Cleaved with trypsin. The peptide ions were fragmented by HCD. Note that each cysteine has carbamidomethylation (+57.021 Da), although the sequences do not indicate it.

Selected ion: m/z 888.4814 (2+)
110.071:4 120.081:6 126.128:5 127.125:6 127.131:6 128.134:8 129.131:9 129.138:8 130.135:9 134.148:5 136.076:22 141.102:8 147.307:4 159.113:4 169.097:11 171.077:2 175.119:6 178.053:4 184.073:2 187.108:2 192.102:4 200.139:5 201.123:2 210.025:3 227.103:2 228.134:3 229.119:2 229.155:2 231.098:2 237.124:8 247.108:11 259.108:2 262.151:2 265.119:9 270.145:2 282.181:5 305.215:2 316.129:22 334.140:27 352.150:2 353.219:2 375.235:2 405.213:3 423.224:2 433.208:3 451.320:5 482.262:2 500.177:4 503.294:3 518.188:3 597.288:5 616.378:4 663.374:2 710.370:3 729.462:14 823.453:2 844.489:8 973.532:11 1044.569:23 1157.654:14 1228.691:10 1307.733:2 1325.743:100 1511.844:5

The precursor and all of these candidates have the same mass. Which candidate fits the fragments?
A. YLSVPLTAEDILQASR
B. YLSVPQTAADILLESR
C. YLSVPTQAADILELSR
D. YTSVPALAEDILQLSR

Answer D: YTSVPALAEDILQLSR. Tally of matched b and y ions: 2 for A, 2 for B, 3 for C and 16 for D.

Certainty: very high
Peak identities: 1325.743 is y12 | 334.140 is b3-H2O | 1044.569 is y9 | 136.076 is immonium Y | 729.462 is y6 | 1157.654 is y10 | 169.097 is internal PA | 973.532 is y8 | 247.108 is b2-H2O | 1228.691 is y11 | 265.119 is b2 | 844.489 is y7 | 141.102 is internal PA-CO | 237.124 is a2 | 175.119 is y1 | 597.288 is internal PALAED | 282.181 is internal PAL | 1511.844 is y14 | 616.378 is y5 | 159.113 is internal SV-CO | 503.294 is y4 | 433.208 is b4-H2O | 663.374 is y12 2+ | 352.150 is b3 | 375.235 is y3 | 1307.733 is y12-H2O | 201.123 is internal LS | 353.219 is internal PALA | 262.151 is y2 | 482.262 is internal PALAE | 229.119 is internal DI | 187.108 is internal SV